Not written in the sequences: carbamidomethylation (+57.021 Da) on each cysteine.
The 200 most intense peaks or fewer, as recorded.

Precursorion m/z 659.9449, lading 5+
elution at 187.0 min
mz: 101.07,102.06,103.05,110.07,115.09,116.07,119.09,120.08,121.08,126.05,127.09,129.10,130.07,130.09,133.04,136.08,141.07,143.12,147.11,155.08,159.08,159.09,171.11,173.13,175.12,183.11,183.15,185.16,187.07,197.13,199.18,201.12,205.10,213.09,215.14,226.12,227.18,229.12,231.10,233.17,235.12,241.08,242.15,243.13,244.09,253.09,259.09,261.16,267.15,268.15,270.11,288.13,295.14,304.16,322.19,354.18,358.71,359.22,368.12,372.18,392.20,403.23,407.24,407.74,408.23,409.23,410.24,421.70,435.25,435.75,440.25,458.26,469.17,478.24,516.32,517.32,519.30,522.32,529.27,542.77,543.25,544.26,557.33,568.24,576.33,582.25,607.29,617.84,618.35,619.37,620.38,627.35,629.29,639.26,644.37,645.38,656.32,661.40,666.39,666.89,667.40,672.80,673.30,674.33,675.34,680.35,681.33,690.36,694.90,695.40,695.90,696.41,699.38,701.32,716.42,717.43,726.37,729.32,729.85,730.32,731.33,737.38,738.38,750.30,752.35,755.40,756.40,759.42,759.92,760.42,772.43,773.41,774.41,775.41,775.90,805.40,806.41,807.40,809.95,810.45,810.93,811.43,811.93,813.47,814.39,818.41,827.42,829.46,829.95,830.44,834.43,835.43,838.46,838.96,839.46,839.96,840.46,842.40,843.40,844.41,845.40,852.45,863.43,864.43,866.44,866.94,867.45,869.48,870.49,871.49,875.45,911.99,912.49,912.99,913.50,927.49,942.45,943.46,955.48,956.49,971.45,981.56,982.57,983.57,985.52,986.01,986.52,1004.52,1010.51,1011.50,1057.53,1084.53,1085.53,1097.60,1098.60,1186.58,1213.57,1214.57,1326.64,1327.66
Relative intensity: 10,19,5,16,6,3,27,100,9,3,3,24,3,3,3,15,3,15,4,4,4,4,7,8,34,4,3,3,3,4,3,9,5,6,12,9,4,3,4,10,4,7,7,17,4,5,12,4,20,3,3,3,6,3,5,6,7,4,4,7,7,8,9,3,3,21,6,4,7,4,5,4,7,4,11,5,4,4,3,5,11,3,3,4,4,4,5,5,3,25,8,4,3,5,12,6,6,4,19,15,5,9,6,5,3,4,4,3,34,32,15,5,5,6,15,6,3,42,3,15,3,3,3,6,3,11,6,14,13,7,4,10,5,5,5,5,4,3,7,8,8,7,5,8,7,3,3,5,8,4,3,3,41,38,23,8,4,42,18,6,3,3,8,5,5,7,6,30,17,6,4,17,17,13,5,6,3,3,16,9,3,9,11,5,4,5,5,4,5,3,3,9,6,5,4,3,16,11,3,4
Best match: AAREDGEILEELFFGTEGPPRPAPPPLPHR
Confidence: high, 99%
Mods: none; Molecular formula: C149H227N41O44; Theoretical neutral mass: 3294.6786 Da; Backbone bonds with an ion: 20 of 29; From protein: Lysine-specific demethylase 6B (KDM6B, O15054); Residues: 493-522; Species: Homo sapiens; Measured neutral mass: 3294.688 Da; Residues whose order the peaks leave open: A1-D5, G6-E7, P19-R21, P22-A23, P28-H29
Identified fragments:
immonium E	102.06
immonium H	110.07
a2	115.09
immonium F	120.08
immonium F isotope	121.08
int. GP-CO	127.09
int. GT-H2O	141.07
int. GP	155.08
int. GT	159.08
y1	175.12
int. GE	187.07
int. IL-CO	199.18
int. FG	205.10
int. TE-H2O	213.09
int. EI-CO	215.14
int. IL	227.18
int. TE	231.10
int. LF-CO	233.17
int. PH	235.12
int. EE-H2O	241.08
int. EI	243.13
int. EE	259.09
int. LF	261.16
int. FF-CO	267.15
int. FF-CO isotope	268.15
int. FF	295.14
y6++	358.71
y6++ isotope	359.22
int. LEE	372.18
y3-NH3	392.20
y7++	407.24
y7++ isotope	407.74
int. GPPR	408.23
y3	409.23
y3 isotope	410.24
b8++	421.70
b9++	478.24
int. PPRPA	519.30
y4	522.32
b10++	542.77
b5	543.25
b5 isotope	544.26
b11++	607.29
y5	619.37
y5 isotope	620.38
y12++	666.39
y12++ isotope	666.89
y12++ 2nd isotope	667.40
y13++	694.90
y13++ isotope	695.40
y13++ 2nd isotope	695.90
y13++ 3rd isotope	696.41
a7	701.32
y6	716.42
y6 isotope	717.43
b7	729.32
b7 isotope	730.32
y14++	759.42
y14++ isotope	759.92
y14++ 2nd isotope	760.42
y15++	809.95
y15++ isotope	810.45
y7	813.47
y16-H2O++	829.46
y16-H2O++ isotope	829.95
y16++	838.46
y16++ isotope	838.96
y16++ 2nd isotope	839.46
y16++ 3rd isotope	839.96
b8	842.40
b8 isotope	843.40
b8 2nd isotope	844.41
y17++	911.99
y17++ isotope	912.49
y17++ 2nd isotope	912.99
y17++ 3rd isotope	913.50
a9	927.49
b9	955.48
b9 isotope	956.49
y9	981.56
y18++	985.52
b10	1084.53
b10 isotope	1085.53
b11	1213.57
b11 isotope	1214.57

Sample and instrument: Taxonomy: Homo sapiens. Sample details: material: peripheral blood mononuclear cells; treatment: inflammatory stimulation; extract: nuclear proteins; method: Q Exactive LC-MS/MS. Proteins were digested with trypsin. The peptide ions were fragmented by HCD.